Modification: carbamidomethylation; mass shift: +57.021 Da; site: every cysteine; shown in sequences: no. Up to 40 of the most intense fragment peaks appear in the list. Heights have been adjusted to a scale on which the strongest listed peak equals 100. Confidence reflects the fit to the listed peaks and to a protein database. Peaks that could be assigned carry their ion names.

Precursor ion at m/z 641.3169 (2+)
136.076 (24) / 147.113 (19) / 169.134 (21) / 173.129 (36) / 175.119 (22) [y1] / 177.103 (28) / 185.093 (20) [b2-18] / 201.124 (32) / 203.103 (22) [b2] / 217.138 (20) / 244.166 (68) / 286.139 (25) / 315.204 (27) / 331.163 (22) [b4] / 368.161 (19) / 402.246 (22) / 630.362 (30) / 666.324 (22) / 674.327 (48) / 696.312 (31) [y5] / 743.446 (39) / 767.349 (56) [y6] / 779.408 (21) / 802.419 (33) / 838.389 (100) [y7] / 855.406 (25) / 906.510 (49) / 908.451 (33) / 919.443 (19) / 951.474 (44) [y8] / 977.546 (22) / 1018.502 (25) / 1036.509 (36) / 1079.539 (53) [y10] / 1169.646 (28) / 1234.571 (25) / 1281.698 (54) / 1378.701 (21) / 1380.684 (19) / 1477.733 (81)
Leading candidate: TTGALAAFDCVR
Assignment confidence: secure, 99%
Could also be: none close
Modified residues: only the fixed ones
Formula: C54H88N16O18S
Calculated mass: 1280.6183 Da
Precursor error: +0.7 ppm
Bond coverage: 6 of 11
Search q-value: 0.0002
Organism: Streptomyces rimosus

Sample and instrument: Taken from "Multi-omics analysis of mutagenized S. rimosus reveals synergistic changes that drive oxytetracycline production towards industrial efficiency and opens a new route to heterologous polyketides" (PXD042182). The sample was prepared from Streptomyces rimosus subsp. rimosus. Recorded for this sample: material: cells. The peptides result from digestion with trypsin. Instrument | Q Exactive HF. These are deconvoluted peaks, so an ion of higher charge, the precursor included, can appear at its 1+ m/z.